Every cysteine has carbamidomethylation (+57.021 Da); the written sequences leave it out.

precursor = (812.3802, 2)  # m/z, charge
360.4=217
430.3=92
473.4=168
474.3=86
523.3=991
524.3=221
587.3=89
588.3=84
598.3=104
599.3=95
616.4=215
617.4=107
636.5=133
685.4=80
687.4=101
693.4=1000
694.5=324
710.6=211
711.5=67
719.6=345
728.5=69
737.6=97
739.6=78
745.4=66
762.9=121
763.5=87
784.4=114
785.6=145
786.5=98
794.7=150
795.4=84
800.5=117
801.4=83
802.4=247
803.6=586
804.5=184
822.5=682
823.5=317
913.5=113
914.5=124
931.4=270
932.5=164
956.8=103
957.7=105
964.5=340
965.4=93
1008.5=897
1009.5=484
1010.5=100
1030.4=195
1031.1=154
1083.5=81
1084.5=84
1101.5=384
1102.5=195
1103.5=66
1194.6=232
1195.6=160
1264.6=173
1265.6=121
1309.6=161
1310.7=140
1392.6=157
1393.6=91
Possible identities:
  VSQDWWEGLYQGR (very high, 99%)
Modified residues: none
Chemical formula: C74H102N20O22
Theoretical neutral mass: 1622.7478 Da
Precursor error: -1.2 ppm
Bonds covered: 11 of 12
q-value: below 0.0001
Species: Magallana gigas
Precursor neutral mass: 1622.746 Da
Residues the ladder does not order: G12-R13
Assigned peaks: y6 = 693.4, y4 = 523.3, y8 = 1008.5, y7 = 822.5, parent-18^2 = 803.6, y8 13C = 1009.5, b9 = 1101.5, y11^2 = 719.6, y6 13C = 694.5, y7 13C = 823.5, b7 = 931.4, b6 = 802.4, y9 = 1194.6, y4 13C = 524.3, y3 = 360.4, b5 = 616.4, b9 13C = 1102.5, b10 = 1264.6, b7 13C = 932.5, y10 = 1309.6, y9 13C = 1195.6, b11 = 1392.6, y10 13C = 1310.7, y5 = 636.5, b7-17 = 914.5, b10 13C = 1265.6, y12^2 = 762.9, b6-18 = 784.4, b5 13C = 617.4, b4 = 430.3, b11 13C = 1393.6, b9-17 = 1084.5, b9-18 = 1083.5

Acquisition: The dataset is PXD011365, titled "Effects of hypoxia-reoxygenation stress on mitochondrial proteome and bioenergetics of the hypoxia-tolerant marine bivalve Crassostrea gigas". Sampled organism(s): Magallana gigas. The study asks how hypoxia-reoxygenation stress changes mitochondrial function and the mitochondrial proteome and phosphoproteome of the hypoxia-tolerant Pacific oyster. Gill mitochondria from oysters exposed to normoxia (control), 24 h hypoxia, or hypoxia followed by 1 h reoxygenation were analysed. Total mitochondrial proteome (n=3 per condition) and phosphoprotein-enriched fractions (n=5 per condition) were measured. Conditions of this sample: material: gill mitochondria; extract: phosphoprotein-enriched mitochondrial proteins. Proteins were subjected to digestion with trypsin. Expect fragment mass errors of up to 0.5 m/z.